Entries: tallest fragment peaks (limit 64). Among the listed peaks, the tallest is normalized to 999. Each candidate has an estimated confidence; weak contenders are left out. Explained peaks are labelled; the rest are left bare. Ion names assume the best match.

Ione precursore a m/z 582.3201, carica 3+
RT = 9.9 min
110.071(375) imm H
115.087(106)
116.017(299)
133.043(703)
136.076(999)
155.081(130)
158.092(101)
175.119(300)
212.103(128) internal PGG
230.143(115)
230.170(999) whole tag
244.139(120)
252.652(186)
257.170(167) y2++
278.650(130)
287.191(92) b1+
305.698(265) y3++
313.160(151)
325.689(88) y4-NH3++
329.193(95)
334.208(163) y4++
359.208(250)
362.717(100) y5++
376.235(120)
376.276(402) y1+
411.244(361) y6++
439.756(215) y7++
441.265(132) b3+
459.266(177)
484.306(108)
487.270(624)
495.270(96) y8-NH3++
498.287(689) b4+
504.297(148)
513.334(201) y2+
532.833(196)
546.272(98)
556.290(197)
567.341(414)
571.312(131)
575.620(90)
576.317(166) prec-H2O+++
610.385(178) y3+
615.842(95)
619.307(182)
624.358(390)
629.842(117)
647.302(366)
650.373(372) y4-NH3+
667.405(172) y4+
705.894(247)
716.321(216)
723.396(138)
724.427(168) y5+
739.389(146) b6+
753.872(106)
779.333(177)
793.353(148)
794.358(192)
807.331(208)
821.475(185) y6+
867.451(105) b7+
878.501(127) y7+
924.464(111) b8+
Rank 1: [TMT6plex]-GPGGP[Oxidation]QQGPGGPHK[TMT6plex]
Confidence: fair, 70%
Alternative assignments: nothing close
Observed mass: 1743.938 Da

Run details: In terms of species, the sample is from Gallus gallus. The sample: strain: specific-pathogen-free chicken; material: bursa of Fabricius; fraction: 5. The proteins underwent trypsin digestion. Data were collected with HCD fragmentation on Q Exactive Plus.